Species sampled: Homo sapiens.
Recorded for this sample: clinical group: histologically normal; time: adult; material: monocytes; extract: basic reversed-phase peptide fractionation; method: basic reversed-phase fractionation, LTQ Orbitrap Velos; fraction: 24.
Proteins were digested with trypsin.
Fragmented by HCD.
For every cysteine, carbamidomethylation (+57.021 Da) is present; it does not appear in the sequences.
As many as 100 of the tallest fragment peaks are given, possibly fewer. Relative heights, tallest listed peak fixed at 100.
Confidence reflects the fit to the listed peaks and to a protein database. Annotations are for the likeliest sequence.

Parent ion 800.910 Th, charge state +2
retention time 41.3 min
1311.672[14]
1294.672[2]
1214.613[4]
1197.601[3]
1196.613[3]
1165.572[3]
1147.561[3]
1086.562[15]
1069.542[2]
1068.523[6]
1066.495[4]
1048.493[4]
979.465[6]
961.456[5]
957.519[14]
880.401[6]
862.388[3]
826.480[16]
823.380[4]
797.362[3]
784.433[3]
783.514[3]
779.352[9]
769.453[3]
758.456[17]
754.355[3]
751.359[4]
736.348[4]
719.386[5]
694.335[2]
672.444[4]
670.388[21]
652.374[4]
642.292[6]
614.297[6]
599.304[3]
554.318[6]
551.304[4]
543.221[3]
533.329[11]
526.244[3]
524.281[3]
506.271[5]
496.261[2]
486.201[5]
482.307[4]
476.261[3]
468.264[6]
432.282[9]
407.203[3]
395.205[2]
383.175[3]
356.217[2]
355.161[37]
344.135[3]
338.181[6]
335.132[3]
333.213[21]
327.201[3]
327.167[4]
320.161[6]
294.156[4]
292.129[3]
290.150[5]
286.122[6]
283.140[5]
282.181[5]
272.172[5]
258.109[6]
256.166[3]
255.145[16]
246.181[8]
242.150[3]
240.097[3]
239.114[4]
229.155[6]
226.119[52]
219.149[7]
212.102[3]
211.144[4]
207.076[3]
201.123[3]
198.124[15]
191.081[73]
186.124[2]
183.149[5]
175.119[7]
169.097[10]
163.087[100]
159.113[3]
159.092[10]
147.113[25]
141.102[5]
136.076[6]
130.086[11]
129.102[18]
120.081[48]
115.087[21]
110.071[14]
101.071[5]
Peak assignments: {"y1+": 147.113, "y2+": 246.181, "y3+": 333.213, "y4+": 432.282, "y5+": 533.329, "y6+": 670.388, "y7+": 769.453, "y8+": 826.480, "y9+": 957.519, "y10+": 1086.562, "y11+": 1214.613, "y12+": 1311.672, "b1+": 191.081, "b2+": 290.150, "y1-H2O+": 129.102, "y1-NH3+": 130.086, "y2-NH3+": 229.155, "y6-H2O+": 652.374, "y10-NH3+": 1069.542, "y11-H2O+": 1196.613, "y11-NH3+": 1197.601, "y11-NH3++": 599.304, "a1+": 163.087, "internal-PQ-CO": 198.124, "internal-TV": 201.123, "internal-PQ": 226.119, "internal-HT": 239.114, "internal-QE-H2O": 240.097, "internal-QE": 258.109, "internal-GVH": 294.156, "internal-VHT": 338.181, "internal-PQE": 355.161, "internal-GVHT": 395.205, "internal-PQEM": 486.201, "internal-PQEMG": 543.221, "internal-PQEMGV": 642.292, "imm Q": 101.071, "imm H": 110.071, "imm F": 120.081}
Match: (carb)-FVPQEMGVHTVSVK, 0.99
PTMs: carbamylation on the N-terminus
Elemental formula: C71H113N19O21S
Intensity explained: 66%
Backbone bonds with an ion: 13 of 13
Species: Homo sapiens
Order taken from the database: none